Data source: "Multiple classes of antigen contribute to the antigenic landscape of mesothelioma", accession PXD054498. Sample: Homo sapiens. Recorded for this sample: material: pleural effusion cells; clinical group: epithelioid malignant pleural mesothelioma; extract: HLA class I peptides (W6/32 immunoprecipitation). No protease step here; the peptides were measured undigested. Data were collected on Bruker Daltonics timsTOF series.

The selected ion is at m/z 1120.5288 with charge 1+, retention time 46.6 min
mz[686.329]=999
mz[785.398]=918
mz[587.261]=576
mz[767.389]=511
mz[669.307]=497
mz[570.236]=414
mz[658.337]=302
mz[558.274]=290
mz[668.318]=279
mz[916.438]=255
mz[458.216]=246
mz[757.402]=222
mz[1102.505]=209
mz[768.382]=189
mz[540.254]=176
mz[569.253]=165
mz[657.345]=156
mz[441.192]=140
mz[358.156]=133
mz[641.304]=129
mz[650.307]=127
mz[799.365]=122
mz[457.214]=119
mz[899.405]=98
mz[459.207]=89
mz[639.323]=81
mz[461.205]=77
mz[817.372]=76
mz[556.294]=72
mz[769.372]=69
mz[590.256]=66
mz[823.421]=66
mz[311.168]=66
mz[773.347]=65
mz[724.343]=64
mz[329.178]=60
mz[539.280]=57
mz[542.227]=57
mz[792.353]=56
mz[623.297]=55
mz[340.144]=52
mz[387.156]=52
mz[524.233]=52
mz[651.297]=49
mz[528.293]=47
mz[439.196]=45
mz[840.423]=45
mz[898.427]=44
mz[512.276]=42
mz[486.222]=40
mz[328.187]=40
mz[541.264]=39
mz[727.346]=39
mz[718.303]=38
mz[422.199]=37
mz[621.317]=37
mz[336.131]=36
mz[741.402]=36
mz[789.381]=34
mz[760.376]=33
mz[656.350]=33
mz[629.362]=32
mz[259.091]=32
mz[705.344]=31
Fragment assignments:
m/z 336.131: y2 +MW
m/z 792.353: y6
m/z 329.178: b3 +QTV
m/z 458.216: b4 +E
m/z 587.261: b5 +E
m/z 686.329: b6 +V
m/z 785.398: b7 +V
m/z 916.438: b8 +M
m/z 441.192: b4-NH3
m/z 569.253: b5-H2O
m/z 570.236: b5-NH3
m/z 668.318: b6-H2O
m/z 669.307: b6-NH3
m/z 767.389: b7-H2O
m/z 898.427: b8-H2O
m/z 899.405: b8-NH3
m/z 658.337: a6
m/z 757.402: a7
m/z 1102.505: precursor-H2O
m/z 259.091: internal-EE
m/z 328.187: internal-EVV
m/z 340.144: internal-VEE-H2O
m/z 358.156: internal-VEE
m/z 459.207: internal-TVEE
m/z 768.382: b7-H2O M+1
First choice: QTVEEVVMW
Conf.: firm
Elemental formula: C50H77N11O16S
Theoretical neutral mass: 1119.5270 Da
Explained intensity: 70%
Cleavages seen: 6 of 8
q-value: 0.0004
Taxon: Homo sapiens
Order not fixed by the main ion series: Q1-V3